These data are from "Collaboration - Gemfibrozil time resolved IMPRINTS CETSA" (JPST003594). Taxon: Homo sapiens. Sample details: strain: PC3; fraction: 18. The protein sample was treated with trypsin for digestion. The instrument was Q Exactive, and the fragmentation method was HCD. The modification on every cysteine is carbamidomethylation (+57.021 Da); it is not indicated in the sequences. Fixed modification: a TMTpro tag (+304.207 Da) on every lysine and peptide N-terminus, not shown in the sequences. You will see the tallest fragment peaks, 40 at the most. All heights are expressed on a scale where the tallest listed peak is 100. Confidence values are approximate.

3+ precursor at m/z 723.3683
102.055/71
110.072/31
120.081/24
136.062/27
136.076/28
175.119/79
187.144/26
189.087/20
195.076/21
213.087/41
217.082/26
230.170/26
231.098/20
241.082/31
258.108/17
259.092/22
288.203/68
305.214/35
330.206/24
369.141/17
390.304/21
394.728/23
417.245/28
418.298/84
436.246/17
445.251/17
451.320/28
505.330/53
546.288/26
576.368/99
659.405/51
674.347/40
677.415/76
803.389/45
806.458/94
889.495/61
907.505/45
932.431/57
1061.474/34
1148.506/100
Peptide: ISATETLSEEEQEELR, 0.99
PTMs: only the fixed ones
Bonds covered: 15 of 15
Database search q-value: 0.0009
Taxon: Homo sapiens
Precursor neutral mass: 2167.083 Da
Termini: one end was not made by the enzyme
Order not fixed by the main ion series: none
Matched peaks: Imm-E 102.055, y1 175.119, internal SE-CO 189.087, internal TE-H2O 213.087, internal SE 217.082, internal TE 231.098, internal EE-H2O 241.082, internal EQ 258.108, internal EE 259.092, y2 288.203, tag ion 305.214, a1 390.304, y3 417.245, b1 418.298, b2 505.330, y4 546.288, b3 576.368, b4-H2O 659.405, y5 674.347, b4 677.415, y6 803.389, b5 806.458, b6-H2O 889.495, b6 907.505, y7 932.431, y8 1061.474, y9 1148.506